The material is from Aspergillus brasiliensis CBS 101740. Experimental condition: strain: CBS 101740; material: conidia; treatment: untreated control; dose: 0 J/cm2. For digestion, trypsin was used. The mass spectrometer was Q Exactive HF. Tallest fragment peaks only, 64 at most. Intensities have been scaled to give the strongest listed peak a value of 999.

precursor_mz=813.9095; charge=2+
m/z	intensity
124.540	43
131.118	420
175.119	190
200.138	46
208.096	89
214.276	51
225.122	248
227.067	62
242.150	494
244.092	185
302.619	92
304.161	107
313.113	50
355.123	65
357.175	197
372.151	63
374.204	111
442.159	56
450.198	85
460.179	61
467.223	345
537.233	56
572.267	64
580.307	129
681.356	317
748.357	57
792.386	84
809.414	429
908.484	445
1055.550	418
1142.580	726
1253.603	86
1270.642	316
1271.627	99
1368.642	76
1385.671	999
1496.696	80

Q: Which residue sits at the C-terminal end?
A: Arginine (R).

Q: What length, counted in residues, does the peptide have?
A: It has 13 residues.

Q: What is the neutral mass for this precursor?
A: Taking the proton mass 1.00728 off the m/z and then multiplying by 2 gives 1625.804 Da.

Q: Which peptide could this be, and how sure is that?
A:
* LQDQSFVQTIYER (prob. 0.99)

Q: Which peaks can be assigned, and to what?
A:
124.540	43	?
131.118	420	?
175.119	190	y1
200.138	46	?
208.096	89	?
214.276	51	?
225.122	248	b2-NH3
227.067	62	?
242.150	494	b2
244.092	185	int(QD)
302.619	92	?
304.161	107	y2
313.113	50	?
355.123	65	?
357.175	197	b3
372.151	63	int(QDQ)
374.204	111	?
442.159	56	?
450.198	85	y3-NH3
460.179	61	?
467.223	345	y3
537.233	56	?
572.267	64	b5
580.307	129	y4
681.356	317	y5
748.357	57	y12-H2O(2+)
792.386	84	y6-NH3
809.414	429	y6
908.484	445	y7
1055.550	418	y8
1142.580	726	y9
1253.603	86	y10-NH3
1270.642	316	y10
1271.627	99	?
1368.642	76	y11-NH3
1385.671	999	y11
1496.696	80	y12-NH3